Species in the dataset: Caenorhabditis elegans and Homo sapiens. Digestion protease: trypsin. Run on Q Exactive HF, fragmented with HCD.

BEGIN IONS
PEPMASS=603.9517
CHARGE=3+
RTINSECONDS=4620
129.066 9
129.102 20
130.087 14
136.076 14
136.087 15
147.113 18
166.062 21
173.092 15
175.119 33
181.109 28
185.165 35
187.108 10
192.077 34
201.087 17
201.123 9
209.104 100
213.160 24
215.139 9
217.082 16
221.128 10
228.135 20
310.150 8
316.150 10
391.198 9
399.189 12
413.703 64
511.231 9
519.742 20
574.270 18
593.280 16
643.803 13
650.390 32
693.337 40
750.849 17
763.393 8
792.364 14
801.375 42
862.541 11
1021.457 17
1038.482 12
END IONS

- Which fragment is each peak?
  209.10 (b2+), 413.70 (y6++), 801.38 (y13++), 693.34 (y11++), 175.12 (y1+), 181.11 (a2+), 519.74 (y8++), 1021.46 (y8-NH3+), 750.85 (y12++), 593.28 (y9++), 217.08 (internal TD), 136.08 (Y immonium), 792.36 (y13-H2O++), 643.80 (y10++), 1038.48 (y8+), 316.15 (internal TDV), 201.12 (internal VT), 511.23 (y8-NH3++), 310.15 (b3+)

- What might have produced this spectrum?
  AHTDVTFPDMSNYRR
How sure: 99%